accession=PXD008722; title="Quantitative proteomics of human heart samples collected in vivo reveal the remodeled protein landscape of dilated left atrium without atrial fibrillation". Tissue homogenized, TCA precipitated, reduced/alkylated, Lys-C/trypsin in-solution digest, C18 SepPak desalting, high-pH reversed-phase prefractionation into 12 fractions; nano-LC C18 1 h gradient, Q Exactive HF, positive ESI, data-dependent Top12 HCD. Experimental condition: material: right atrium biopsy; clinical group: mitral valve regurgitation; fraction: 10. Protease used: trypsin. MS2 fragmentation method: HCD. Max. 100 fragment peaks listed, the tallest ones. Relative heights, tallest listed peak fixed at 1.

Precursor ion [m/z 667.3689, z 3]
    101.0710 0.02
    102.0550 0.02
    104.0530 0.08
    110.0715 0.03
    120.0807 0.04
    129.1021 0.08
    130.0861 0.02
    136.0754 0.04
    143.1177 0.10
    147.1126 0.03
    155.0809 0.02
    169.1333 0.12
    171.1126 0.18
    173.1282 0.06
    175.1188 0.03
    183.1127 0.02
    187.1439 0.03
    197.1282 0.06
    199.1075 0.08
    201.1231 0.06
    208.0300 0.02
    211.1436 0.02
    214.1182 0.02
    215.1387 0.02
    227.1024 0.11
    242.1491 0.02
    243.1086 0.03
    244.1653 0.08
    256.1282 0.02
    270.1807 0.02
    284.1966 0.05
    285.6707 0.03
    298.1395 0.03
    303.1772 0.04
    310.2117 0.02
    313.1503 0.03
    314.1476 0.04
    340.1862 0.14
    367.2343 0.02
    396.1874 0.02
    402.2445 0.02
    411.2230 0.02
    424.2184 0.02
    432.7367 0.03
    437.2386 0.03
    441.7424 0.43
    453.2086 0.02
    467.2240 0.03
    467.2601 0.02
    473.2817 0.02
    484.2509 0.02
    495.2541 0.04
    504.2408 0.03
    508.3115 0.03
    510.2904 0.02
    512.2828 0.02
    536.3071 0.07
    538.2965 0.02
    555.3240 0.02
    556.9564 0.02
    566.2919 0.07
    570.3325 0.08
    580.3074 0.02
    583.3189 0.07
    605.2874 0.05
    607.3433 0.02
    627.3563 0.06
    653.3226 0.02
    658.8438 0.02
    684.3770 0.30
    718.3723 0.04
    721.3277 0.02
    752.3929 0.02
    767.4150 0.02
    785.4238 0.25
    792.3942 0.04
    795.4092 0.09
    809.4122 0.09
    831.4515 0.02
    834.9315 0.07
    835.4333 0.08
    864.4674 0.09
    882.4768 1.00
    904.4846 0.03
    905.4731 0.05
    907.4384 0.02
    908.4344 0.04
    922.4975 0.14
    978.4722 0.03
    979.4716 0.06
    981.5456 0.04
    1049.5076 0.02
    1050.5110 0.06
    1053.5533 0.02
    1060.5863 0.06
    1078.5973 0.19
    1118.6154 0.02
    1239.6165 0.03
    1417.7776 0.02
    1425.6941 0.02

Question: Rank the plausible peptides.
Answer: GIVNGAAPELPVPTGGPAVGAR 99%

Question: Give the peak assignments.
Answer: 102.0550: immonium E, 143.1177: a2, 155.0809: internal GP, 169.1333: internal PV-CO, 171.1126: b2, 175.1188: y1, 197.1282: internal PV, 199.1075: internal PT, 211.1436: internal LP, 214.1182: internal VN, 227.1024: internal PE, 243.1086: internal NGA, 256.1282: internal PTG, 270.1807: b3, 285.6707: y6 2+, 298.1395: internal APE, 303.1772: y3, 310.2117: internal LPV, 313.1503: internal PTGG, 314.1476: internal NGAA, 340.1862: internal PEL, 402.2445: y4, 411.2230: internal APEL, 424.2184: b5-NH3, 432.7367: y10-H2O 2+, 437.2386: internal PELP, 441.7424: y10 2+, 473.2817: y5, 495.2541: b6-NH3, 512.2828: b6, 536.3071: internal PELPV, 555.3240: a7, 566.2919: b7-NH3, 570.3325: y6, 583.3189: b7, 627.3563: y7, 684.3770: y8, 767.4150: y9-H2O, 785.4238: y9, 792.3942: b9-NH3, 809.4122: b9, 864.4674: y10-H2O, 882.4768: y10, 904.4846: b10-H2O, 905.4731: b10-NH3, 922.4975: b10, 981.5456: y11, 1060.5863: y12-H2O, 1078.5973: y12, 1118.6154: b12, 1417.7776: y15
Probably mixed in: TVDFTQDSNYLLTGGQDK, 3+, precursor 667.99. Ions: 147.1126: y1, 201.1231: b2, 504.2408: y5, 605.2874: y6, 718.3723: y7, 831.4515: y8